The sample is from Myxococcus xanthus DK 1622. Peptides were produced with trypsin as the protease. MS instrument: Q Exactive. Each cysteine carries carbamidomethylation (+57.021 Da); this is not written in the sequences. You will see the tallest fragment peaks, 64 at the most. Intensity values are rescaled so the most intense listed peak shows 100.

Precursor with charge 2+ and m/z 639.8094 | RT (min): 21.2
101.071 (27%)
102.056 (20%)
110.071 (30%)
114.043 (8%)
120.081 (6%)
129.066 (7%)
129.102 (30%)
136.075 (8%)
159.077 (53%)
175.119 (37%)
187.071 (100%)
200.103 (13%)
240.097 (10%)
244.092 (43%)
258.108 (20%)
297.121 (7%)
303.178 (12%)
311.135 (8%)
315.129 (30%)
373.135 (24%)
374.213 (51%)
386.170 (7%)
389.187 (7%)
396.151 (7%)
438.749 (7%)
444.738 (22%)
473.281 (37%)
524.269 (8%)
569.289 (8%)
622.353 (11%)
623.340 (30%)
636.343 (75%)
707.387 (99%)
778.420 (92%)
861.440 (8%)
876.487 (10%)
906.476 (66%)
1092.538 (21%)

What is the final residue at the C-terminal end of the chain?
R, that is, arginine.

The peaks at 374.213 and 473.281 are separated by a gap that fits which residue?
The spacing of 99.068 matches valine (V), whose residue mass is 99.068.

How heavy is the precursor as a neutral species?
The value is 1277.604 Da, the product of (m/z − 1.00728) and 2.

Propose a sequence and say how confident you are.
#1 DAGEQAAYVAQR [near certain, 99%]

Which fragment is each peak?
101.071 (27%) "immonium Q"
102.056 (20%) "immonium E"
110.071 (30%) "?"
114.043 (8%) "?"
120.081 (6%) "?"
129.066 (7%) "internal AG"
129.102 (30%) "?"
136.075 (8%) "immonium Y"
159.077 (53%) "a2"
175.119 (37%) "y1"
187.071 (100%) "b2"
200.103 (13%) "internal QA"
240.097 (10%) "internal EQ-H2O"
244.092 (43%) "b3"
258.108 (20%) "internal EQ"
297.121 (7%) "internal GEQ-H2O"
303.178 (12%) "y2"
311.135 (8%) "?"
315.129 (30%) "internal GEQ"
373.135 (24%) "b4"
374.213 (51%) "y3"
386.170 (7%) "?"
389.187 (7%) "?"
396.151 (7%) "?"
438.749 (7%) "?"
444.738 (22%) "?"
473.281 (37%) "y4"
524.269 (8%) "?"
569.289 (8%) "?"
622.353 (11%) "?"
623.340 (30%) "?"
636.343 (75%) "y5"
707.387 (99%) "y6"
778.420 (92%) "y7"
861.440 (8%) "?"
876.487 (10%) "?"
906.476 (66%) "y8"
1092.538 (21%) "y10"

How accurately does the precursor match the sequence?
The expected m/z is 639.8073, making the error +3.3 ppm.

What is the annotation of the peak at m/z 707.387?
The identity of the m/z 707.387 peak is y6: the last 6 residues (AYVAQR), charge 1+.